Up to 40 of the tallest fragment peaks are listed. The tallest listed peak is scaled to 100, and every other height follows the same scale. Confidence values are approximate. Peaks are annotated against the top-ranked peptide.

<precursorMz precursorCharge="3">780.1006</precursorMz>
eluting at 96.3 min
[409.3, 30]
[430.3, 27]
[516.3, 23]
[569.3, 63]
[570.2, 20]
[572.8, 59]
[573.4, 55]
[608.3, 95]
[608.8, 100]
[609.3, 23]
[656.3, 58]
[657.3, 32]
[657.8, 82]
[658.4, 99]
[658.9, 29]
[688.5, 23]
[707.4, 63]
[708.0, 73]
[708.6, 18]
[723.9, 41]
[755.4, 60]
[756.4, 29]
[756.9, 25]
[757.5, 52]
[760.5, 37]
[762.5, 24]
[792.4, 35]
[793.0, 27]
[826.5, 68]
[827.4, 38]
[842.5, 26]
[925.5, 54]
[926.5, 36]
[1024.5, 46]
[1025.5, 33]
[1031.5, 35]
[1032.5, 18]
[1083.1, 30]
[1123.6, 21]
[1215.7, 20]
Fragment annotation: y3 = 409.3; y4 = 569.3; y5 = 656.3; y6 = 755.4; y7 = 826.5; y8 = 925.5; y9 = 1024.5; y10 = 1123.6; b5 = 760.5; b6^2 = 430.3; b8 = 1031.5; b8^2 = 516.3; b10 = 1215.7; b10^2 = 608.8; b11^2 = 658.4; b12^2 = 707.4; b13^2 = 756.9; b14^2 = 792.4; b15^2 or b6-17 = 842.5; y4+i = 570.2; y5+i = 657.3; y6+i = 756.4; y7+i = 827.4; y8+i = 926.5; y9+i = 1025.5; b8+i = 1032.5
Suggested sequence: [TMTpro]-VGDLAVGDLAVVVAVSC[Carbamidomethyl]PHR - 0.99
PTMs: a TMTpro tag on the N-terminus and carbamidomethylation on C17 | Precursor error: +0.0 ppm | Protein: Molybdopterin synthase catalytic subunit 1 (KY5_5322, A0A291QEW2) | Residues: 98-117 | Order not fixed by the main ion series: V1-A5, G7-D8, L9-A10, P18-R20

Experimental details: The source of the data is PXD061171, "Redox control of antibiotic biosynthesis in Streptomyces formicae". Sample: Streptomyces formicae. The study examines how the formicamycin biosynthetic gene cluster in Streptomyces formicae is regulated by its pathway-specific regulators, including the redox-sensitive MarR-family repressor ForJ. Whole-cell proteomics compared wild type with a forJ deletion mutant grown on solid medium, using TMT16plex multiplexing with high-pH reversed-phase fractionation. The peptides result from digestion with trypsin. These are CID spectra acquired on Orbitrap Eclipse. Fragment masses are of low resolution, good to about 0.5 m/z.